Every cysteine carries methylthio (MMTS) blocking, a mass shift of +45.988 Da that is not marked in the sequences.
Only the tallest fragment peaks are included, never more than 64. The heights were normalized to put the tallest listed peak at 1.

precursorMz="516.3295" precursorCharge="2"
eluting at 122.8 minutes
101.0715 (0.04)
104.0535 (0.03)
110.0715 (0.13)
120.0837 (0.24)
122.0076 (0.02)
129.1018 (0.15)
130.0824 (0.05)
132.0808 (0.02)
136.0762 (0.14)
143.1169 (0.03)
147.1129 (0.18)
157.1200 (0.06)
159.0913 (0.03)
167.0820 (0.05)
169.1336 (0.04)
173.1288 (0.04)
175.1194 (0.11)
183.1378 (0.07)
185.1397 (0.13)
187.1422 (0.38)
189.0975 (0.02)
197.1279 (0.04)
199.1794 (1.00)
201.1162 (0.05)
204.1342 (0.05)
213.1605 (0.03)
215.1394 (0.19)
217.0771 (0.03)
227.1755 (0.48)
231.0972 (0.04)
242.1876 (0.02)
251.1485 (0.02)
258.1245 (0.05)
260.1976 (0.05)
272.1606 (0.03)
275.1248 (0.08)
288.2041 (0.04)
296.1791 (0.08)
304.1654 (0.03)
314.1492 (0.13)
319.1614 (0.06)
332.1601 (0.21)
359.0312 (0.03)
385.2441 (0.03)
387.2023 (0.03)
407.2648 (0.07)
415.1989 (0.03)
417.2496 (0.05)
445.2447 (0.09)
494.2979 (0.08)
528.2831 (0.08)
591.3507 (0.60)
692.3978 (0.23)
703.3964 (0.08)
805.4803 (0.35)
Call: LLLTPSFLK [near certain]
Theoretical neutral mass: 1030.6427 Da
Precursor error: +1.7 ppm
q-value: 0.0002
Protein: Derlin (DERL3, F6RIR9)
Organism: Gallus gallus
Precursor neutral mass: 1030.644 Da
What each peak is:
- 129.1018: y1-H2O
- 147.1129: y1
- 187.1422: int. LT-CO
- 197.1279: int. LT-H2O
- 199.1794: a2
- 215.1394: int. LT
- 227.1755: b2
- 242.1876: y2-H2O
- 260.1976: y2
- 296.1791: y5^2
- 314.1492: int. PSF-H2O
- 332.1601: int. PSF
- 407.2648: y3
- 445.2447: int. PSFL
- 494.2979: y4
- 591.3507: y5
- 692.3978: y6
- 805.4803: y7

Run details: The sample material stems from Gallus gallus. Digested with trypsin. Acquired on Q Exactive.